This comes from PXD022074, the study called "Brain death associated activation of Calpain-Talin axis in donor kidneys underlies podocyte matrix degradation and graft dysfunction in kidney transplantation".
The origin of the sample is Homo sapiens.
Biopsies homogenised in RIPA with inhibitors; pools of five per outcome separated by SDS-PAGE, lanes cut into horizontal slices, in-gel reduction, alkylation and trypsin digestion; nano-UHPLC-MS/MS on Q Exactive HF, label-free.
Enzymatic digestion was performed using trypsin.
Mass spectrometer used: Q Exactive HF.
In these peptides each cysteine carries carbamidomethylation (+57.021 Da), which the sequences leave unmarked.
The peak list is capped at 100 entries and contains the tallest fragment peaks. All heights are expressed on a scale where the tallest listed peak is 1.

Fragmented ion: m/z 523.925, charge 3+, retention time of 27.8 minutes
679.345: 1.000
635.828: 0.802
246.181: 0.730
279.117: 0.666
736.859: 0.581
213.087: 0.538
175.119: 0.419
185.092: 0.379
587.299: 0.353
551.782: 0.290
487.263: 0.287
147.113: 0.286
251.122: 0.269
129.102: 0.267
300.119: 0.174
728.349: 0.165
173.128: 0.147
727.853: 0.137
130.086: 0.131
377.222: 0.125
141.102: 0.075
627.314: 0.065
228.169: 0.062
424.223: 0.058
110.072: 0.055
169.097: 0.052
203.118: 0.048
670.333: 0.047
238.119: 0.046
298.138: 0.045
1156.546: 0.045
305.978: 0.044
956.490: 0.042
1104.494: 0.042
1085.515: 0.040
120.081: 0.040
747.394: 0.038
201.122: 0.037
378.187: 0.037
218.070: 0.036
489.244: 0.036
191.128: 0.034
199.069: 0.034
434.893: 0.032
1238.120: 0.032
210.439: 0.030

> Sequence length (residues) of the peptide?
Length: 15 residues.

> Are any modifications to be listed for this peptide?
No, nothing to report.

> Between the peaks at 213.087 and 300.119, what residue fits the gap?
A residue mass of 87.032, that of serine (S), matches the observed gap of 87.032.

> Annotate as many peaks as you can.
y1 +R 175.119
y4 +AQD 489.244
y9 2+ 487.263
y10 2+ +E 551.782
y11 2+ +A 587.299
y12 2+ +P 635.828
y12 3+ 424.223
y13 2+ +S 679.345
y14 2+ +D 736.859
b2 +PD 213.087
b3 +S 300.119
y9-NH3 956.490
y12-NH3 2+ 627.314
y13-H2O 2+ 670.333
y14-H2O 2+ 727.853
y14-NH3 2+ 728.349
a2 185.092
internal PA-CO 141.102
internal PA 169.097
internal PAE 298.138

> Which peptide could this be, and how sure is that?
PDSPAEASGLRAQDR (99%)